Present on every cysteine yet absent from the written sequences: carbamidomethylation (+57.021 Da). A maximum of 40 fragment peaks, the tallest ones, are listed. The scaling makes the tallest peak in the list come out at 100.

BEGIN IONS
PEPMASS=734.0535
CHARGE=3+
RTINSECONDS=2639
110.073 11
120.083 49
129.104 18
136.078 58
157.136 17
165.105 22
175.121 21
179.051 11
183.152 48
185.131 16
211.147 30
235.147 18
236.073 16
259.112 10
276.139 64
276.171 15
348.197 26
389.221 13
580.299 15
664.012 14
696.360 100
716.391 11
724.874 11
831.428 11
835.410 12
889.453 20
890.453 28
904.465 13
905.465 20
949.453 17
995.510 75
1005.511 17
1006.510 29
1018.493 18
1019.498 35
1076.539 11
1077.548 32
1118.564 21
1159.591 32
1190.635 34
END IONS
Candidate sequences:
- LPPGHYFTKPLNGEMEITR: probable, 90%
Molecular formula: C100H154N26O28S
Monoisotopic mass: 2199.1147 Da
Bond coverage: 7 of 18
Protein: asparagine synthase (glutamine-hydrolyzing) (asnB, A0AAW9JPU1)
Measured neutral mass: 2199.139 Da
Peaks accounted for: 175.121 -> y1; 276.171 -> y2; 835.410 -> y7; 949.453 -> y8; 1159.591 -> y10; 580.299 -> y10++; 995.510 -> y17++; 664.012 -> y17+++; 696.360 -> y18+++; 211.147 -> b2; 183.152 -> a2; 110.073 -> H immonium; 120.083 -> F immonium; 136.078 -> Y immonium

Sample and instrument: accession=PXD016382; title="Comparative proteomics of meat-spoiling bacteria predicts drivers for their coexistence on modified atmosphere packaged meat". Conditions of this sample: material: bacterial cells; medium: meat simulation medium; time: exponential growth phase. The sample was digested using trypsin. Recorded with HCD fragmentation (instrument: Q Exactive HF-X).